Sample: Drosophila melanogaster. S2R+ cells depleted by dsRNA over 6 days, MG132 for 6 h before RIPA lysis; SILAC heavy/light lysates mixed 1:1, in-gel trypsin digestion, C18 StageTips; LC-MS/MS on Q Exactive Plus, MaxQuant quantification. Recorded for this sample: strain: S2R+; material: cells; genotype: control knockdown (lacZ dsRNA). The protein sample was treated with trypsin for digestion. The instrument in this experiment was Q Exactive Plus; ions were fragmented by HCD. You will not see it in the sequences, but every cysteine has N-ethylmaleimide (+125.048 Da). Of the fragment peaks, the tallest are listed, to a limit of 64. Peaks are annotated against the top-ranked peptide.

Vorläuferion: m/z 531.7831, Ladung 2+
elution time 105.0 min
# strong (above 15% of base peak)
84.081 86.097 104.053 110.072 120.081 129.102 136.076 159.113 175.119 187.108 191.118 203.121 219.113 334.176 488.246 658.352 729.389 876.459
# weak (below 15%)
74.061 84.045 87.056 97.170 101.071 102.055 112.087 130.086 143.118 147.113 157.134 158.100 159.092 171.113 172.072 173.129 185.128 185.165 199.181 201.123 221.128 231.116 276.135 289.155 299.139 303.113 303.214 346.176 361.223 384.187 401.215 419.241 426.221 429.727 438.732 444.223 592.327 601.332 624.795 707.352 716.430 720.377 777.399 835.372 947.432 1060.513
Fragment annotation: 84.045 (E-H2O immonium), 86.097 (L/I immonium), 102.055 (E immonium), 112.087 (R-NH3 immonium), 120.081 (F immonium), 143.118 (GI-CO internal), 159.113 (a2), 171.113 (GI internal), 173.129 (IS-CO internal), 175.119 (y1), 187.108 (b2), 191.118 (FA-CO internal), 201.123 (IS internal), 219.113 (FA internal), 276.135 (FAG internal), 334.176 (b3), 384.187 (y3-NH3), 401.215 (y3), 429.727 (y8-H2O++), 438.732 (y8++), 444.223 (b5-H2O), 488.246 (y4), 601.332 (y5), 658.352 (y6), 729.389 (y7), 876.459 (y8)
Top candidate: SVFAGISPER (confident)
Modified residues: none | Molecular formula: C47H75N13O15 | Calculated monoisotopic mass: 1061.5506 Da | Matched intensity: 62% | From protein: Dolichyl-diphosphooligosaccharide--protein glycosyltransferase subunit DAD1 (Dad1, Q9VLM5) | Residues: 82-91 | Organism: Drosophila melanogaster | Observed mass: 1061.552 Da | Order not shown by the fragments: S1-V2, P8-E9